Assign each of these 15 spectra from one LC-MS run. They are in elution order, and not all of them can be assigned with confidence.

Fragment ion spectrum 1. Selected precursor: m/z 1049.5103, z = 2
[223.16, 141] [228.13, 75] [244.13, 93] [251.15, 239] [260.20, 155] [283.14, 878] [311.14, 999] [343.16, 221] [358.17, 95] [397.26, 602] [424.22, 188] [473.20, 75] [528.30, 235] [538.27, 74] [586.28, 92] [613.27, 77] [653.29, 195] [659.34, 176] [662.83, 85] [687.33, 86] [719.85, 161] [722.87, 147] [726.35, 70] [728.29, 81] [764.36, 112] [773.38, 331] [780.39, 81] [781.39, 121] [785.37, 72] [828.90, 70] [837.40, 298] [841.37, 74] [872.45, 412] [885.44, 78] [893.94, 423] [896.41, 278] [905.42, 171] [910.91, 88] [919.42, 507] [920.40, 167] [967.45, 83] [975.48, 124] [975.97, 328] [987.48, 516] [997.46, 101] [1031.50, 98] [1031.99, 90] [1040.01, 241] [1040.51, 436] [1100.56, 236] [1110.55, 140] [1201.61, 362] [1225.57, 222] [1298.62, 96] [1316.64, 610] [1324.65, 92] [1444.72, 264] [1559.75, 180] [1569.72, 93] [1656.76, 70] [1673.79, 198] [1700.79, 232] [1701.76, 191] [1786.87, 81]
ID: FYLNDKDTIDVNMMHIK at M+1 [0.99]
Modifications: none
Bond coverage: 16 of 16
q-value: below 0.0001
Fragment ions: 223.16 int HI-CO, 228.13 int LN, 244.13 int DK, 251.15 int HI, 260.20 y2, 283.14 a2, 311.14 b2, 343.16 int LND, 358.17 int NDK, 397.26 y3, 424.22 b3, 473.20 int NDKD, 528.30 y4, 538.27 b4, 653.29 b5, 659.34 y5, 662.83 b11 2+, 719.85 b12 2+, 722.87 y12 2+, 764.36 b6-NH3, 773.38 y6, 780.39 y13 2+, 781.39 b6, 785.37 b13 2+, 828.90 y14-NH3 2+, 837.40 y14 2+, 872.45 y7, 885.44 y15-NH3 2+, 893.94 y15 2+, 896.41 b7, 919.42 b15 2+, 967.45 b16-NH3 2+, 975.48 y16 2+, 975.97 b16 2+, 987.48 y8, 997.46 b8, 1040.01 p-H2O 2+, 1040.51 p-NH3 2+, 1100.56 y9, 1110.55 b9, 1201.61 y10, 1225.57 b10, 1298.62 y11-H2O, 1316.64 y11, 1324.65 b11, 1444.72 y12, 1559.75 y13, 1569.72 b13, 1656.76 y14-NH3, 1673.79 y14, 1786.87 y15

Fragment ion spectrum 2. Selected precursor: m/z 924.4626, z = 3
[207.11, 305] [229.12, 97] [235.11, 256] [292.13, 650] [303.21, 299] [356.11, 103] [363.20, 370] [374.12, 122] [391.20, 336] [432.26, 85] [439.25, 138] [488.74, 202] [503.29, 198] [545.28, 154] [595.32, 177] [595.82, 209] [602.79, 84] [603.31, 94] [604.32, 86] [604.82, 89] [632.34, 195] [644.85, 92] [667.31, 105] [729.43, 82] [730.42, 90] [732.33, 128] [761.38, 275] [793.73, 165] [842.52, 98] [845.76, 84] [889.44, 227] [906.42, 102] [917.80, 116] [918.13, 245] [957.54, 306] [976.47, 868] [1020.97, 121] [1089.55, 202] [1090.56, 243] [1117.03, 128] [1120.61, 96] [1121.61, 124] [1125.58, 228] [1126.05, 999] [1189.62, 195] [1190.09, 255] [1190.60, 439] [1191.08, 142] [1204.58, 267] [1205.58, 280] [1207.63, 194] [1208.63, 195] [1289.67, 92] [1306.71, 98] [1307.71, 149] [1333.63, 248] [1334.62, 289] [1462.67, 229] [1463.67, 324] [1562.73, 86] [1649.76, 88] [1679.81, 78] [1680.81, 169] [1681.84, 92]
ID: SFGVKPILDYSVEEDISQEEAEKR at M+3 [0.99]
Modifications: none
Bond coverage: 19 of 23
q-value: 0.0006
Fragment ions: 207.11 a2, 229.12 int LD, 235.11 b2, 292.13 b3, 303.21 y2, 356.11 int EED-H2O, 363.20 a4, 374.12 int EED, 391.20 b4, 432.26 y3, 439.25 int PILD, 488.74 y8 2+, 503.29 y4, 545.28 y9 2+, 595.32 b11-H2O 2+, 595.82 b11-NH3 2+, 602.79 y10 2+, 604.32 b11 2+, 604.82 b11 2+ isotope, 632.34 y5, 644.85 b12-H2O 2+, 667.31 y11 2+, 729.43 b7, 761.38 y6, 842.52 b8, 889.44 y7, 906.42 y15 2+, 957.54 b9, 976.47 y8, 1089.55 y9, 1090.56 y9 isotope, 1117.03 y19-NH3 2+, 1120.61 b10, 1121.61 b10 isotope, 1189.62 b11-H2O, 1190.60 b11-NH3, 1204.58 y10, 1205.58 y10 isotope, 1207.63 b11, 1208.63 b11 isotope, 1289.67 b12-NH3, 1306.71 b12, 1307.71 b12 isotope, 1333.63 y11, 1334.62 y11 isotope, 1462.67 y12, 1463.67 y12 isotope, 1679.81 b15, 1680.81 b15 isotope

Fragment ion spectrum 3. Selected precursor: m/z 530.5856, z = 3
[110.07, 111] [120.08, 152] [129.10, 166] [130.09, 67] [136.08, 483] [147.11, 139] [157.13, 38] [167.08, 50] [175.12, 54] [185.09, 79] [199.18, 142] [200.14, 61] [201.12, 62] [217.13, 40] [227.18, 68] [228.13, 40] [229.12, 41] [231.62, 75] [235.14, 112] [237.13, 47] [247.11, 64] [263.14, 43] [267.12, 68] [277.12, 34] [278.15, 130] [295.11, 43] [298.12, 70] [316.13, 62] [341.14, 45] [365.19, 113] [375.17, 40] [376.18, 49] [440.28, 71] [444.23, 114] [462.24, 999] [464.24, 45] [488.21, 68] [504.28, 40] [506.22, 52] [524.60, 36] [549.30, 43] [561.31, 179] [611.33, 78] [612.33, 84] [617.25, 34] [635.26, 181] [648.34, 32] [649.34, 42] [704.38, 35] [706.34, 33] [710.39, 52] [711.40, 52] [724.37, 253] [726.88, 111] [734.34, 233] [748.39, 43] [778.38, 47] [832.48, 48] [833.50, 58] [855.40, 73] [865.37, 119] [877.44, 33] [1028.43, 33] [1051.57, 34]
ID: DDKFEVMYVPSMK at M+1 [0.99]
Modifications: none
Bond coverage: 9 of 12
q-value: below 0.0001
Fragment ions: 120.08 F immonium, 129.10 y1-H2O, 130.09 y1-NH3, 136.08 Y immonium, 147.11 y1, 167.08 int PS-H2O, 185.09 int PS, 201.12 int EV-CO, 229.12 int EV, 231.62 y4 2+, 235.14 int YV-CO, 263.14 int YV, 267.12 int MY-CO, 277.12 int FE, 278.15 y2, 295.11 int MY, 298.12 int PSM-H2O, 316.13 int PSM, 341.14 b3-H2O, 365.19 y3, 444.23 y4-H2O, 462.24 y4, 488.21 b4-H2O, 504.28 int KFEV, 506.22 b4, 561.31 y5, 617.25 b5-H2O, 635.26 b5, 706.34 a6, 724.37 y6, 734.34 b6, 855.40 y7, 865.37 b7, 1028.43 b8

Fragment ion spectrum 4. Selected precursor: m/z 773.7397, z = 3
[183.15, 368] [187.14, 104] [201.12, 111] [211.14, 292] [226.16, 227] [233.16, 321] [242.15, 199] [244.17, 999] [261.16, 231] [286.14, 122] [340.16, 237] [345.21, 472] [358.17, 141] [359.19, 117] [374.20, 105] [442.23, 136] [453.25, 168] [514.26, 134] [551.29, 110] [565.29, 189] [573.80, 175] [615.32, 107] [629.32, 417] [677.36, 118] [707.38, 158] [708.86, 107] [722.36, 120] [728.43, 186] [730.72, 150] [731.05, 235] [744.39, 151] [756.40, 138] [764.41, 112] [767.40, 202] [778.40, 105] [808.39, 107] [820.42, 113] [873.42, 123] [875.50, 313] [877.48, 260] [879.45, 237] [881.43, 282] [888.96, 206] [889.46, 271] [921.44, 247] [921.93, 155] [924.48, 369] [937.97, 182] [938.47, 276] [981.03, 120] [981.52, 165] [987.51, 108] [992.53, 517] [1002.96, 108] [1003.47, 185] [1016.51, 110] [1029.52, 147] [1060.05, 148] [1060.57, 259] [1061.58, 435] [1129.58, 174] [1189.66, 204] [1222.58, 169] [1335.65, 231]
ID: GAAGTIAHEIAHQWFGNLVTPK at M+1 [0.99]
Modifications: none
Bond coverage: 15 of 21
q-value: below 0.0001
Fragment ions: 201.12 int VT, 226.16 y2-H2O, 244.17 y2, 340.16 b5-H2O, 345.21 y3, 358.17 b5, 453.25 b6-H2O, 565.29 b12 2+, 629.32 b13 2+, 722.36 b14 2+, 728.43 y7, 730.72 y20 3+, 731.05 y20 3+ isotope, 767.40 p-H2O 3+, 808.39 b9, 875.50 y8, 881.43 b17 2+, 888.96 y15 2+, 889.46 y15 2+ isotope, 924.48 y16 2+, 937.97 b18 2+, 938.47 b18 2+ isotope, 981.03 y17 2+, 981.52 y17 2+ isotope, 987.51 b19 2+, 992.53 b11, 1029.52 b20-NH3 2+, 1060.05 y19 2+, 1061.58 y9, 1129.58 b12

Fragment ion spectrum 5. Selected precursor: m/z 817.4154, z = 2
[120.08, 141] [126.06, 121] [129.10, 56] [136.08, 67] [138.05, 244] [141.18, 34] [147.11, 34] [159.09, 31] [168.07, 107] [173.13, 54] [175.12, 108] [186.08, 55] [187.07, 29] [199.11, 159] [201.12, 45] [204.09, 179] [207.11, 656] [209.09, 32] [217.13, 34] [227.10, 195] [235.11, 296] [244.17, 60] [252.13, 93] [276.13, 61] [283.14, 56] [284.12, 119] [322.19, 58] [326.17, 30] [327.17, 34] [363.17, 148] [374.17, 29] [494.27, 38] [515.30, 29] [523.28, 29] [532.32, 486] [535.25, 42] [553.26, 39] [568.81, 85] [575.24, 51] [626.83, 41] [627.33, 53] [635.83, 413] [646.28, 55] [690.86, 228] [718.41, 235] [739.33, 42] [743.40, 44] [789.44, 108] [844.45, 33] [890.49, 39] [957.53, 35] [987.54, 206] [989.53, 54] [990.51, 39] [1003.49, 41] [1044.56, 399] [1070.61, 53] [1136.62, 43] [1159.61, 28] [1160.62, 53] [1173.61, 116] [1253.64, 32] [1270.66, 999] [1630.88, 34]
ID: SFQPEGPTAWPIFR at M+1 [0.99]
Modifications: none
Bond coverage: 11 of 13
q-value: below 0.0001
Fragment ions: 120.08 F immonium, 159.09 W immonium, 175.12 y1, 187.07 int EG, 199.11 int PT, 207.11 a2, 209.09 int PE-H2O, 227.10 int PE, 235.11 b2, 276.13 int FQ, 284.12 int PEG, 322.19 y2, 327.17 int GPTA, 363.17 b3, 494.27 y8 2+, 515.30 y4-NH3, 532.32 y4, 553.26 int PEGPTA, 626.83 y11-H2O 2+, 627.33 y11-H2O 2+ isotope, 635.83 y11 2+, 646.28 b6, 690.86 y12-H2O 2+, 718.41 y5, 789.44 y6, 890.49 y7, 987.54 y8, 1044.56 y9, 1173.61 y10, 1253.64 y11-NH3, 1270.66 y11

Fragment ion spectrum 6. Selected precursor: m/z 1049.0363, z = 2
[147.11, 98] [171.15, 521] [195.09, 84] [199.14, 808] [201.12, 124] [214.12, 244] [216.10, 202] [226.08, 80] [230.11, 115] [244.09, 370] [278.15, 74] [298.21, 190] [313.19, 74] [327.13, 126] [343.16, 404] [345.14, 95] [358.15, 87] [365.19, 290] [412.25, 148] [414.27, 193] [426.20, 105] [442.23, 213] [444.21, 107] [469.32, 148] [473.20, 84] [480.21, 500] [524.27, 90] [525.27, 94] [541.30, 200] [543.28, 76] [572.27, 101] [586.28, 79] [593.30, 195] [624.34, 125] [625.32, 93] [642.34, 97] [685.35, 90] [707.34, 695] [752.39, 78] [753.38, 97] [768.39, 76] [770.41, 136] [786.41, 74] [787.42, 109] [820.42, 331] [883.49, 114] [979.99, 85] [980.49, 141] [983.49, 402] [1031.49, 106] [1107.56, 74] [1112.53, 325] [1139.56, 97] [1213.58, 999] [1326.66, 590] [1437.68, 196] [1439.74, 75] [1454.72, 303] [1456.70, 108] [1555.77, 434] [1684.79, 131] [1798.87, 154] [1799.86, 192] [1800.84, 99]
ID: VVVNETQLTEYINIDSMK at M+1 [0.99]
Modifications: none
Bond coverage: 16 of 17
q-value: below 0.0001
Fragment ions: 147.11 y1, 171.15 a2, 199.14 b2, 214.12 int VN, 216.10 int NE-CO, 226.08 int NE-H2O, 230.11 int TQ, 244.09 int NE, 278.15 y2, 298.21 b3, 313.19 int VVN, 327.13 int NET-H2O, 343.16 int VNE, 345.14 int NET, 365.19 y3, 412.25 b4, 444.21 int VNET, 473.20 int NETQ, 480.21 y4, 524.27 b5-NH3, 541.30 b5, 593.30 y5, 624.34 b6-H2O, 625.32 b6-NH3, 642.34 b6, 707.34 y6, 752.39 b7-H2O, 753.38 b7-NH3, 770.41 b7, 820.42 y7, 883.49 b8, 983.49 y8, 1112.53 y9, 1213.58 y10, 1326.66 y11, 1437.68 y12-NH3, 1454.72 y12, 1555.77 y13, 1684.79 y14, 1798.87 y15, 1799.86 y15 isotope

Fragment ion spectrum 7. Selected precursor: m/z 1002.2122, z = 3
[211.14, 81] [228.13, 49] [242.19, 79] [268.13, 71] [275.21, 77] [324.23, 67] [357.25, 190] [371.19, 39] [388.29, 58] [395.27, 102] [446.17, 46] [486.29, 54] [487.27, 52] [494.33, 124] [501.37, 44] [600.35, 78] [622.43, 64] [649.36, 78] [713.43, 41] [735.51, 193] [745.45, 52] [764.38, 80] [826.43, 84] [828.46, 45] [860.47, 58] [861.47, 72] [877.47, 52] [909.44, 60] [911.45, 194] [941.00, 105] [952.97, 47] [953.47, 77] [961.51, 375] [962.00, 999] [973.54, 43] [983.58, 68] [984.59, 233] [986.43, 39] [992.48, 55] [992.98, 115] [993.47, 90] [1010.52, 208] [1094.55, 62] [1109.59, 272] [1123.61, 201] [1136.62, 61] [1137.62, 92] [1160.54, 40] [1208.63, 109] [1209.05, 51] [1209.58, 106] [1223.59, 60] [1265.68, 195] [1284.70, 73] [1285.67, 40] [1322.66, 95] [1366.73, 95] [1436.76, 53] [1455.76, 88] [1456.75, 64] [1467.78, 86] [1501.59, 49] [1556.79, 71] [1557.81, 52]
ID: LKPLIAVPTTAGTGSETTGVVVFDYEPLK at M+1 [0.90]
Modifications: none
Bond coverage: 12 of 28
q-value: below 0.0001
Fragment ions: 242.19 b2, 324.23 int PLI, 357.25 y3, 395.27 int PLIA, 486.29 y4, 494.33 int PLIAV, 649.36 y5, 735.51 b7, 764.38 y6, 861.47 b18-NH3 2+, 911.45 y7, 1010.52 y8, 1109.59 y9, 1265.68 y11, 1366.73 y12, 1467.78 y13

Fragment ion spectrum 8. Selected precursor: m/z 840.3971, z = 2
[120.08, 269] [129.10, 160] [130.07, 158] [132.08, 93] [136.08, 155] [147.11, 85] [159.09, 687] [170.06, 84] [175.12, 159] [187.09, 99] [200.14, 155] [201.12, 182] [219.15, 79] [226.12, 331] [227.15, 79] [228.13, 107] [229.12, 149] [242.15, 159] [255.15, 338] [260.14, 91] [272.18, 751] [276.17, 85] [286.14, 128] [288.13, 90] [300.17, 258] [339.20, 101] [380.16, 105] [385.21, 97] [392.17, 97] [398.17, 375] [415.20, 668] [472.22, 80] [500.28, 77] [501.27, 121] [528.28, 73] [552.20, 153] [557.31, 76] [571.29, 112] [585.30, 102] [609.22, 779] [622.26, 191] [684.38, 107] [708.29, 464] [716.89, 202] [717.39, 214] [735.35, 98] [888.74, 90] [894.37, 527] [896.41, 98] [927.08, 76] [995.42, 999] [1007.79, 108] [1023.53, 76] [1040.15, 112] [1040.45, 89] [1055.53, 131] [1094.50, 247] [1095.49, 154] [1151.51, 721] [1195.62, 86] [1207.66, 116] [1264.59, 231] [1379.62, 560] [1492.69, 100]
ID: WLDLGVTWVGGC[Carbamidomethyl]C[Carbamidomethyl]R at M+1 [0.99]
Modifications: carbamidomethylation on C12 and carbamidomethylation on C13
Bond coverage: 11 of 13
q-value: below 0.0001
Fragment ions: 159.09 W immonium, 175.12 y1, 201.12 int VT, 229.12 int LD, 272.18 a2, 286.14 int DLG, 300.17 b2, 385.21 int DLGV, 415.20 b3, 500.28 a4, 528.28 b4, 552.20 y4, 557.31 a5, 585.30 b5, 609.22 y5, 684.38 b6, 708.29 y6, 894.37 y7, 995.42 y8, 1151.51 y10, 1264.59 y11, 1379.62 y12, 1492.69 y13

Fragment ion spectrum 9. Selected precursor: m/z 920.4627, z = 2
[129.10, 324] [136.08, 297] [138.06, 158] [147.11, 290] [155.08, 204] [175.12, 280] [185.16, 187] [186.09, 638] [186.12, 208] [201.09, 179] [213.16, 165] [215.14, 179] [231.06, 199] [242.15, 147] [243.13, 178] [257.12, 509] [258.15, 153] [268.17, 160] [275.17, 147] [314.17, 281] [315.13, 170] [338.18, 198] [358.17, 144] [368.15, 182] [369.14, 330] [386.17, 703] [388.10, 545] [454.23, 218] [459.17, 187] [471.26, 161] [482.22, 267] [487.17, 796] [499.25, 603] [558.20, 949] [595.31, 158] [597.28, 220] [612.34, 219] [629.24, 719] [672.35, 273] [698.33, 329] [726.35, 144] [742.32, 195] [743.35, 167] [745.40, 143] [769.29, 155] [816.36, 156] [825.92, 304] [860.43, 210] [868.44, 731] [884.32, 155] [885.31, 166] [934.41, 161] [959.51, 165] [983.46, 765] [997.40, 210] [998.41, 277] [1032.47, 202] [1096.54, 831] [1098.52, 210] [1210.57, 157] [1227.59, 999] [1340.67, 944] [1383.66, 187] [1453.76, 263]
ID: ANAEIIMLDGLTC[Carbamidomethyl]VYR at M+1 [0.98]
Modifications: carbamidomethylation on C13
Bond coverage: 12 of 15
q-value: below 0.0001
Fragment ions: 136.08 Y immonium, 175.12 y1, 186.09 b2, 201.09 int AE, 215.14 int LT, 243.13 int EI, 257.12 b3, 314.17 int AEI, 315.13 int NAE, 338.18 y2, 358.17 a4, 368.15 b4-H2O, 369.14 b4-NH3, 386.17 b4, 471.26 a5, 482.22 b5-NH3, 499.25 b5, 595.31 b6-NH3, 597.28 y4, 612.34 b6, 698.33 y5, 726.35 b7-NH3, 868.44 y7, 983.46 y8, 1096.54 y9, 1210.57 y10-NH3, 1227.59 y10, 1340.67 y11, 1453.76 y12

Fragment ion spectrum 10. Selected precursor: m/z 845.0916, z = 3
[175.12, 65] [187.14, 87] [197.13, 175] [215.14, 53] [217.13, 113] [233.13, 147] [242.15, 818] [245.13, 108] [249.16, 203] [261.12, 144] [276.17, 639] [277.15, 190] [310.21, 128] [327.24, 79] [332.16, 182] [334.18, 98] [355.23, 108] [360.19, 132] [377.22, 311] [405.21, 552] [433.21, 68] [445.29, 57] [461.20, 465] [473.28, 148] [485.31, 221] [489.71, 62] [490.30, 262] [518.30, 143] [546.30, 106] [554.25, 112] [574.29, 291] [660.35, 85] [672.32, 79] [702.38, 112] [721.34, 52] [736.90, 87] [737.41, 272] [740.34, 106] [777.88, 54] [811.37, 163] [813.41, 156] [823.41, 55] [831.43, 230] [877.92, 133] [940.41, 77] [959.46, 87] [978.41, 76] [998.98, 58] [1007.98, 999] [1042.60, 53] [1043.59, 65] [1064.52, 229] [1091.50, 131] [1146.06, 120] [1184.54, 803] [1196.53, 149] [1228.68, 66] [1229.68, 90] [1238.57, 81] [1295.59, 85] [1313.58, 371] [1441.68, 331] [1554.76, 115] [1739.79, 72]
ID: GALYLPYAEIKEPFEAWYDTR at M+1 [0.99]
Modifications: none
Bond coverage: 15 of 20
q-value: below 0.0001
Fragment ions: 175.12 y1, 217.13 int PF-CO, 233.13 int PY-CO, 242.15 b3, 245.13 int PF, 249.16 int LY-CO, 261.12 int PY, 276.17 y2, 277.15 int LY, 332.16 int PYA, 377.22 a4, 405.21 b4, 461.20 int PYAE, 490.30 a5, 518.30 b5, 554.25 y4, 574.29 int PYAEI, 702.38 int PYAEIK, 721.34 y11 2+, 740.34 y5, 777.88 y12 2+, 811.37 y6, 877.92 y14 2+, 940.41 y7, 959.46 y15 2+, 998.98 y16-H2O 2+, 1007.98 y16 2+, 1064.52 y17 2+, 1146.06 y18 2+, 1184.54 y9, 1313.58 y10, 1441.68 y11, 1554.76 y12

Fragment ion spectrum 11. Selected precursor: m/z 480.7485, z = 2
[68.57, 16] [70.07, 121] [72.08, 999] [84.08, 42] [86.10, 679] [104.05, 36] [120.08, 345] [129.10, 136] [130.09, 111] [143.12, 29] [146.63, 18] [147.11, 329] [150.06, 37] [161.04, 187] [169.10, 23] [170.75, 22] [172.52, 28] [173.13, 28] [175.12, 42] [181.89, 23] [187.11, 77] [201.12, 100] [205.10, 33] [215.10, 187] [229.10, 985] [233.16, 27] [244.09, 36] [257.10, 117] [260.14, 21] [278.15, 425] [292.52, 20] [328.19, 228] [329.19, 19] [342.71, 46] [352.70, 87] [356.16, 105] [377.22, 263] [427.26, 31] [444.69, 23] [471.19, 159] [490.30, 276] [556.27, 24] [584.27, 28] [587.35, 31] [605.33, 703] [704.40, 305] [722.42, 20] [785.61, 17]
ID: C[Pyro-carbamidomethyl]IVDIVMK [0.75]
Fragment ions: 72.08 V immonium, 84.08 K-NH3 immonium, 86.10 L/I immonium, 104.05 M immonium, 129.10 y1-H2O, 130.09 y1-NH3, 147.11 y1, 187.11 int VD-CO, 215.10 int VD, 229.10 a2, 257.10 b2, 260.14 y2-H2O, 278.15 y2, 328.19 int IVD, 352.70 y6 2+, 356.16 b3, 377.22 y3, 427.26 int VDIV, 471.19 b4, 490.30 y4, 584.27 b5, 605.33 y5, 704.40 y6

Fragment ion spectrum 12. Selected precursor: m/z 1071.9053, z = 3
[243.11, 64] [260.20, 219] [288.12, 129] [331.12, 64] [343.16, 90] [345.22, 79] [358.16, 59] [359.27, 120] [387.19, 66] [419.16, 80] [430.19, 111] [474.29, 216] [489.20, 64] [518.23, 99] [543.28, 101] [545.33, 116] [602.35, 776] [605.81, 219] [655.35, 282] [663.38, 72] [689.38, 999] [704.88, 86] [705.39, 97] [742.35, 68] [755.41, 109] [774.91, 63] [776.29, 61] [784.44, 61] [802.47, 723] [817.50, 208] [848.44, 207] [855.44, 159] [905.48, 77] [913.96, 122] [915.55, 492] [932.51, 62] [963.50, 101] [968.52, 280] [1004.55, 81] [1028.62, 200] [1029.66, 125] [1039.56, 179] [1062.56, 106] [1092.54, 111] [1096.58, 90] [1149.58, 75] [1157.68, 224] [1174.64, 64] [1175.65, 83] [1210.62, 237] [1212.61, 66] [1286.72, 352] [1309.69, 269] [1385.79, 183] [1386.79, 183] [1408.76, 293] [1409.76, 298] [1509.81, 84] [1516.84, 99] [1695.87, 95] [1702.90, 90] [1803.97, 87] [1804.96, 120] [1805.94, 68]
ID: AAYPTHTIIAGNVVTGEMVEELILSGADVIK at M+2 [0.99]
Modifications: none
Bond coverage: 22 of 30
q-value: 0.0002
Fragment ions: 243.11 int AGN, 260.20 y2, 288.12 int TGE, 331.12 int SGAD, 359.27 y3, 387.19 int VTGE, 419.16 int TGEM, 474.29 y4, 489.20 int EMVE, 545.33 y5, 602.35 y6, 605.81 b12 2+, 655.35 b13 2+, 663.38 int PTHTII, 689.38 y7, 704.88 b14 2+, 705.39 b14 2+ isotope, 742.35 b7, 755.41 b15 2+, 774.91 b16-H2O 2+, 802.47 y8, 848.44 b17 2+, 855.44 b8, 913.96 b18 2+, 915.55 y9, 963.50 b19 2+, 968.52 b9, 1039.56 b10, 1092.54 b21 2+, 1096.58 b11, 1157.68 y11, 1210.62 b12, 1286.72 y12, 1309.69 b13, 1385.79 y13, 1386.79 y13 isotope, 1408.76 b14, 1409.76 b14 isotope, 1509.81 b15, 1516.84 y14, 1695.87 b17, 1702.90 y16

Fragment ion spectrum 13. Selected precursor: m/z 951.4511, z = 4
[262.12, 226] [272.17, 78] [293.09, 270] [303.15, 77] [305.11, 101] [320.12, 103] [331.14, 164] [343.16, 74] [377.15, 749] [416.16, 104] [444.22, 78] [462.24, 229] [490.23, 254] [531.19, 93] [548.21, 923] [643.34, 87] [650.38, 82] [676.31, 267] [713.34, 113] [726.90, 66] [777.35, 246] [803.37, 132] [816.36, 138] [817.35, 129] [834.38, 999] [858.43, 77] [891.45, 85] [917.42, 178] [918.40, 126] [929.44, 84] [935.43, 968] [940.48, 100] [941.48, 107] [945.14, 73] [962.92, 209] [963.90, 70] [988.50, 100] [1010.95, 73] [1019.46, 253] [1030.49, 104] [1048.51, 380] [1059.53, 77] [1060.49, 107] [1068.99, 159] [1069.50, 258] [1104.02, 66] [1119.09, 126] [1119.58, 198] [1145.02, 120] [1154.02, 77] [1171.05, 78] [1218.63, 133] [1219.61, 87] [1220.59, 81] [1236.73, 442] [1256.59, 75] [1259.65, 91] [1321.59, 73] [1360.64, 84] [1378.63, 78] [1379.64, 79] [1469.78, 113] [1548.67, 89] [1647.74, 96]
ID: FNDIFDEDLEQSAREDLVSTVC[Carbamidomethyl]GLLTGTKPSAC[Carbamidomethyl]N at M+1 [0.90]
Modifications: carbamidomethylation on C22 and carbamidomethylation on C33
Bond coverage: 13 of 33
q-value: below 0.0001
Fragment ions: 262.12 b2, 293.09 y2, 331.14 int C[Carbamidomethyl]GL, 343.16 int NDI, 377.15 b3, 416.16 int PSAC[Carbamidomethyl], 444.22 int C[Carbamidomethyl]GLL, 462.24 a4, 490.23 b4, 531.19 y5-NH3, 548.21 y5, 676.31 y6, 777.35 y7, 816.36 y8-H2O, 817.35 y8-NH3, 834.38 y8, 917.42 y9-H2O, 918.40 y9-NH3, 935.43 y9, 962.92 b16 2+, 1010.95 b17-NH3 2+, 1019.46 b17 2+, 1030.49 y10-H2O, 1048.51 y10, 1060.49 b18-NH3 2+, 1068.99 b18 2+, 1069.50 b18 2+ isotope, 1154.02 b20-H2O 2+, 1360.64 y13-H2O

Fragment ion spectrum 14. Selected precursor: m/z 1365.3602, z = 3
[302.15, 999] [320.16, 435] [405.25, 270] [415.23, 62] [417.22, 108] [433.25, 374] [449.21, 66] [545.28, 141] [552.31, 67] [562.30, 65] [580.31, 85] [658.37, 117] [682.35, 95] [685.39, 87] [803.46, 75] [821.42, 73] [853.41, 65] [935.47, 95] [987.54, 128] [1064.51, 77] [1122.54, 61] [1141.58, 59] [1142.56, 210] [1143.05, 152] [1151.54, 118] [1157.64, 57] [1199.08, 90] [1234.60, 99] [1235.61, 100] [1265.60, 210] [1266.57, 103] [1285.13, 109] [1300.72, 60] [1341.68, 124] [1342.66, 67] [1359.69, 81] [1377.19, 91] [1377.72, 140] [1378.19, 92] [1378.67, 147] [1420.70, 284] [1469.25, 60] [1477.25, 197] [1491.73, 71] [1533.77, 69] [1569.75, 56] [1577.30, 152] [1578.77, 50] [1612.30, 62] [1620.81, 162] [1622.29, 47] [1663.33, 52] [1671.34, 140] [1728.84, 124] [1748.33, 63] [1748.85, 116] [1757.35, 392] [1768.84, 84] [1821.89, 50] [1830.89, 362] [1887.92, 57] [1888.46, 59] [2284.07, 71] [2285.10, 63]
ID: ATFIFGDTSSLLSALTALGTNKDYNLLNSENYLQQNR at M+1 [0.99]
Modifications: none
Bond coverage: 27 of 36
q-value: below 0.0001
Fragment ions: 302.15 b3-H2O, 320.16 b3, 405.25 a4, 415.23 b4-H2O, 417.22 y3, 433.25 b4, 545.28 y4, 552.31 a5, 562.30 b5-H2O, 580.31 b5, 658.37 y5, 821.42 y6, 853.41 b8, 935.47 y7, 1064.51 y8, 1122.54 b11-H2O, 1142.56 y19 2+, 1151.54 y9, 1199.08 y20 2+, 1234.60 y21 2+, 1235.61 b12-H2O, 1265.60 y10, 1285.13 y22 2+, 1341.68 y23 2+, 1377.19 y24 2+, 1378.67 y11, 1420.70 y25 2+, 1477.25 y26 2+, 1491.73 y12, 1533.77 y27 2+, 1577.30 y28 2+, 1612.30 y29-NH3 2+, 1620.81 y29 2+, 1671.34 y30 2+, 1728.84 y31 2+, 1748.33 y32-H2O 2+, 1748.85 y32-NH3 2+, 1757.35 y32 2+, 1768.84 y14, 1821.89 y33-H2O 2+, 1830.89 y33 2+, 2284.07 y19

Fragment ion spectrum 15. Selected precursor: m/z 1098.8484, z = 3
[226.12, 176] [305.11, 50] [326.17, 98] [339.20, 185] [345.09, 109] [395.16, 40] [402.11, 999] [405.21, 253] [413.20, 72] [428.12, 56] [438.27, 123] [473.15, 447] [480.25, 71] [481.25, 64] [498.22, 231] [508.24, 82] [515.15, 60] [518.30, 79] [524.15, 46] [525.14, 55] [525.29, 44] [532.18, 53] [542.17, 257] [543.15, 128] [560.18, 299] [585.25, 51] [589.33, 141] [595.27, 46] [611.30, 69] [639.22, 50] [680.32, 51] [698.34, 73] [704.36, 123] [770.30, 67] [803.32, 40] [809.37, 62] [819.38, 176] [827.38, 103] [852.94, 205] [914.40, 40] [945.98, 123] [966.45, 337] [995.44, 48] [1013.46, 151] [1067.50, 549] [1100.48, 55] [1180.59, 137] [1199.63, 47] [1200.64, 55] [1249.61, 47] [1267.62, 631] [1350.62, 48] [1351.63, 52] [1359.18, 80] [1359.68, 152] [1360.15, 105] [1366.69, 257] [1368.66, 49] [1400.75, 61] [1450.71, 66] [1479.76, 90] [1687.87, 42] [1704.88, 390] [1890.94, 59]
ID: C[Carbamidomethyl]SNGASPLDGDLSEWPQLVSLTFDDAITER at M+1 [0.55]; else C[Carbamidomethyl]SN[Deamidated]GASPLDGDLSEWPQLVSLTFDDAITER [0.35]
Deamidation and a 13C precursor both add about 1 Da.
Fragment ions, assuming the first: 226.12 int PQ, 326.17 int PLD, 339.20 int PQL, 345.09 b3-NH3, 402.11 b4-NH3, 405.21 y3, 413.20 int SPLD, 438.27 int PQLV, 473.15 b5-NH3, 498.22 int PLDGD, 518.30 y4, 560.18 b6-NH3, 589.33 y5, 611.30 int PLDGDL, 704.36 y6, 819.38 y7, 852.94 y15 2+, 945.98 y16 2+, 966.45 y8, 1067.50 y9, 1180.59 y10, 1249.61 y11-H2O, 1267.62 y11, 1359.18 y24 2+, 1359.68 y24 2+ isotope, 1366.69 y12, 1479.76 y13, 1687.87 y15-NH3, 1704.88 y15

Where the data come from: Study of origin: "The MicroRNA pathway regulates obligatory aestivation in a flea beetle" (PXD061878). Sample source (organism): Psylliodes chrysocephalus. Sample details: material: whole body, adult females (pool of 4). The proteins had been digested by trypsin. Setup: Q Exactive, HCD.